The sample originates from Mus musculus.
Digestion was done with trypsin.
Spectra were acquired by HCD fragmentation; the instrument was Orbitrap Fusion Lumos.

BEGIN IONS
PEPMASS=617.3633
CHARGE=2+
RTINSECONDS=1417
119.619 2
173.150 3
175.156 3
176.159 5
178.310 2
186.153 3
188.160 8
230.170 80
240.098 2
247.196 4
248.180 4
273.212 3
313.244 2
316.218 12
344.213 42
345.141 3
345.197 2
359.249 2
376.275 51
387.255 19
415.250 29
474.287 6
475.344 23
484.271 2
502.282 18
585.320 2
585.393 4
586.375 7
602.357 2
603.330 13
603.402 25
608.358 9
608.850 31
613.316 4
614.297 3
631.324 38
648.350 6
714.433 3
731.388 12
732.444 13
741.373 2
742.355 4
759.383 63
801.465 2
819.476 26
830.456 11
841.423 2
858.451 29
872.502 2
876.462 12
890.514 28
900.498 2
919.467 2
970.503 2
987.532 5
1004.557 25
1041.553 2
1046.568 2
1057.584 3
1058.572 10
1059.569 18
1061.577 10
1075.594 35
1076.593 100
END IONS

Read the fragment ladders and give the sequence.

In neutral form, the 2+ precursor at m/z 617.3633 has a mass of 1232.712 Da.

Starting from water plus a proton (19.018), the y series reads from the C-terminus:
y1 376.275: +357.257 = K(+229.16)
y2 475.344: +99.069 = V
y3 603.402: +128.058 = Q
y4 732.444: +129.042 = E
y5 819.476: +87.032 = S
y6 890.514: +71.038 = A
Between the last y ion and the whole peptide (MH+): 343.21 = N with the terminal +229.16

The b series is read from the N-terminus and starts from a proton (1.007):
b1 344.213: +343.206 = N with the terminal +229.16
b2 415.250: +71.037 = A
b3 502.282: +87.032 = S
b4 631.324: +129.042 = E
b5 759.383: +128.059 = Q
b6 858.451: +99.068 = V
From the last b ion to the whole peptide (MH+ - H2O): 357.26 = K(+229.16)

The matched peptide reads (tmt)-NASEQVK(tmt) and has a calculated mass of 1232.713 Da.

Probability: 0.99
Peak identities: 376.275 y1; 475.344 y2; 603.402 y3; 732.444 y4; 819.476 y5; 890.514 y6; 344.213 b1; 415.250 b2; 502.282 b3; 631.324 b4; 759.383 b5; 858.451 b6; 359.249 y1-NH3; 585.393 y3-H2O; 586.375 y3-NH3; 714.433 y4-H2O; 801.465 y5-H2O; 872.502 y6-H2O; 484.271 b3-H2O; 613.316 b4-H2O; 614.297 b4-NH3; 741.373 b5-H2O; 742.355 b5-NH3; 841.423 b6-NH3; 316.218 a1; 387.255 a2; 474.287 a3; 603.330 a4; 731.388 a5; 830.456 a6; 608.358 precursor-H2O^2; 608.850 precursor-NH3^2; 345.141 int SEQ; 230.170 whole tag